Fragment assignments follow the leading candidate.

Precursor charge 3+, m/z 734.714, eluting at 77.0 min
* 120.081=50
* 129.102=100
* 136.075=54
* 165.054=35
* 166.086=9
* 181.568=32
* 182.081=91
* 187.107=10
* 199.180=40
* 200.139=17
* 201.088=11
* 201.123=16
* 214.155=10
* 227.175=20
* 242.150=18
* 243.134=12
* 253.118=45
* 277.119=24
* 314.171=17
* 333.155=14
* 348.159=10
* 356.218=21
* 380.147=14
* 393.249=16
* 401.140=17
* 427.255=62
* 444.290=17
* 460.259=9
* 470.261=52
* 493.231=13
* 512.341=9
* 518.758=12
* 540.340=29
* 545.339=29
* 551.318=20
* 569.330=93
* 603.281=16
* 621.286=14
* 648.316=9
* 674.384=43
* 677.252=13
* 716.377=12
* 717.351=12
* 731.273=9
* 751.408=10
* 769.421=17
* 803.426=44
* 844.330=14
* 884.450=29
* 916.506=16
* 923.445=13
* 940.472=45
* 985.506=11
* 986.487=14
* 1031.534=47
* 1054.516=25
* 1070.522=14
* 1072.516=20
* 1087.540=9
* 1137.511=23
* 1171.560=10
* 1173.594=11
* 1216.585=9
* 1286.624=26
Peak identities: 242.150 -> int(LGA); 444.290 -> y4; 545.339 -> y5; 674.384 -> y6; 717.351 -> y13²⁺; 751.408 -> b7-H2O; 769.421 -> b7; 803.426 -> y7; 884.450 -> b8; 916.506 -> y8; 985.506 -> b9; 986.487 -> b18²⁺; 1031.534 -> y9; 1054.516 -> b10-H2O; 1072.516 -> b10; 1286.624 -> b12
Matches:
  EERILGADTSVDLEETGRVL: secure, 99%
Modifications: none; Molecular formula: C92H156N26O36; Intensity explained: 24%; Bonds covered: 11 of 19; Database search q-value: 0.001; From protein: ATP synthase F(1) complex subunit alpha, mitochondrial (ATP5F1A, P25705); Residues: 56-75; Observed mass: 2201.120 Da; Residues whose order the peaks leave open: E1-A7, G17-R18, V19-L20

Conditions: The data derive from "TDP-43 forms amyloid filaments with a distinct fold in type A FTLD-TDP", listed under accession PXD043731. This sample is of Homo sapiens origin. The sample was digested using chymotrypsin. How were the spectra acquired? On Orbitrap Eclipse, using HCD.